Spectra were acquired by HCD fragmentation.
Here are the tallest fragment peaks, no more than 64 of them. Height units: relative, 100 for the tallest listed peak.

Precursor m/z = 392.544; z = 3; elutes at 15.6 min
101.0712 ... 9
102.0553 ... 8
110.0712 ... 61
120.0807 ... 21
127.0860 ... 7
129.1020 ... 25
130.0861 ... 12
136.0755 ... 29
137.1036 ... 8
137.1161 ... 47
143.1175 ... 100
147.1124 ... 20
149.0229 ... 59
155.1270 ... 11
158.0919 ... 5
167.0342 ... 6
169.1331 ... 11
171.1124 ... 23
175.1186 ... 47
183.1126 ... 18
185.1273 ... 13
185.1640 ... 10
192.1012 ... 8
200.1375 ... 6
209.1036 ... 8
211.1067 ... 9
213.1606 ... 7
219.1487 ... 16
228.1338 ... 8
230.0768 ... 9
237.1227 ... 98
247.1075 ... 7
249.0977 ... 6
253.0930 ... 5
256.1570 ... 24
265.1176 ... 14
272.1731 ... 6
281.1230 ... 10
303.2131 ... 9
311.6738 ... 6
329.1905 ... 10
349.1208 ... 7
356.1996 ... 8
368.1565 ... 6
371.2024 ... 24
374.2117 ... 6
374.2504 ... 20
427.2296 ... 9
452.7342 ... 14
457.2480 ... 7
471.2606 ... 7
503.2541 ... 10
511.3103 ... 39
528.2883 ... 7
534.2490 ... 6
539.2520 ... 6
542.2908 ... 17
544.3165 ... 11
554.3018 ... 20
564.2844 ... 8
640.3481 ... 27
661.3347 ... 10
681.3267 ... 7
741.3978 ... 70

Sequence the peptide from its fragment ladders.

Precursor record: m/z 392.544 | charge 3+ | neutral mass 1174.610 Da.

The y ladder begins at 19.018 (water plus a proton) and is read from the C-terminus:
y1 175.1186: +156.1008 = R
y2 303.2131: +128.0945 = K
y3 374.2504: +71.0373 = A
y4 511.3103: +137.0599 = H
y5 640.3481: +129.0378 = E
y6 741.3978: +101.0497 = T
Spacing between the final y ion and MH+: 434.22 = a gap that this step does not resolve

Together the steps give [434.22]TEHAKR, with each open stretch written as its mass.

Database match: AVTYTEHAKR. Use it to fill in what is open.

434.22 = AVTY (calculated 434.217)
Total: 1174.609 Da calculated, 1174.610 Da from the precursor.

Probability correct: 0.99
Matched peaks:
175.1186 y1
303.2131 y2
374.2504 y3
511.3103 y4
256.1570 y4 2+
640.3481 y5
741.3978 y6
371.2024 y6 2+
452.7342 y7 2+
503.2541 y8 2+
171.1124 b2
158.0919 y1-NH3
311.6738 y5-H2O 2+
143.1175 a2
200.1375 AK internal
209.1036 HA internal
237.1227 TY-CO internal
247.1075 TY-H2O internal
265.1176 TY internal
368.1565 TEH internal
102.0553 immonium E
110.0712 immonium H
136.0755 immonium Y